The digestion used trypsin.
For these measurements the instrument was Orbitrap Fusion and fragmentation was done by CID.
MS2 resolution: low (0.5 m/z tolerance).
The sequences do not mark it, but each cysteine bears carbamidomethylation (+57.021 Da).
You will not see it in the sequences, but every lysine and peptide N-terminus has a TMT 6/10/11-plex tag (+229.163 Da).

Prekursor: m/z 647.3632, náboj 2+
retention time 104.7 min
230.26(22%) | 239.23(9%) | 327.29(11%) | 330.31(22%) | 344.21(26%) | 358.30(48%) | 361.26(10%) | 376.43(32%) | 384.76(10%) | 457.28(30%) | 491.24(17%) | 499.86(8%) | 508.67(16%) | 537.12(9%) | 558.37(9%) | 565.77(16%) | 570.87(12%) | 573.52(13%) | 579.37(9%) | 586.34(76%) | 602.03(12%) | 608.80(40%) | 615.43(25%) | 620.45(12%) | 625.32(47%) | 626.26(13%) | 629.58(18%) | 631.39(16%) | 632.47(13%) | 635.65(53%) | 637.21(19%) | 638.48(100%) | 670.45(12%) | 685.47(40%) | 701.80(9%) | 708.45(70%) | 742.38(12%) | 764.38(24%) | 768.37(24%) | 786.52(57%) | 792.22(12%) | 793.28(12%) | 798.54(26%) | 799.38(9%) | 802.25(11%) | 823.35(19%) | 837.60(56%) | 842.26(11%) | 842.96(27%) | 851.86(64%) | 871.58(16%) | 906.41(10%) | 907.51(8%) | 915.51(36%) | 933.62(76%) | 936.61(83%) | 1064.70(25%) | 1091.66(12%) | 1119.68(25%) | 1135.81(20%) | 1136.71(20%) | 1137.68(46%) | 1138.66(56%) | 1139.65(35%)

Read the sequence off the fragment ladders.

Since the precursor at m/z 647.3632 has charge 2+, its neutral mass is 1292.712 Da.

The y ions, taken from the C-terminus, build up from water plus a proton (19.018):
y2 361.26: +342.24 = a gap that may be R + W (this step gives no order)
y ion 708.45: +347.19 = a gap, left open
y ion 837.60: +129.15 = E
y ion 936.61: +99.01 = V
From: last y ion; to: whole peptide (MH+); difference: 357.11 = Q with the terminal +229.16

b ions, from the N-terminus, starting at a proton (1.007):
b1 358.30: +357.29 = Q with the terminal +229.16
b2 457.28: +98.98 = V
b3 586.34: +129.06 = E
b4 685.47: +99.13 = V
b5 786.52: +101.05 = T
b6 933.62: +147.10 = F
b7 1119.68: +186.06 = W
From the final b ion to the whole peptide (MH+ minus water): 156.03 = R

This spectrum was matched to QVEVTFWR, which has a computed mass of 1292.708 Da.

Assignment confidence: confident, 99%
Peaks accounted for:
parent-18^2+: 638.48
y7: 936.61
b6: 933.62
b3: 586.34
y5: 708.45
b5: 786.52
y6: 837.60
b1: 358.30
b4: 685.47
b2: 457.28
y2-17: 344.21
b7: 1119.68
a1: 330.31
a7: 1091.66
y2: 361.26
a3: 558.37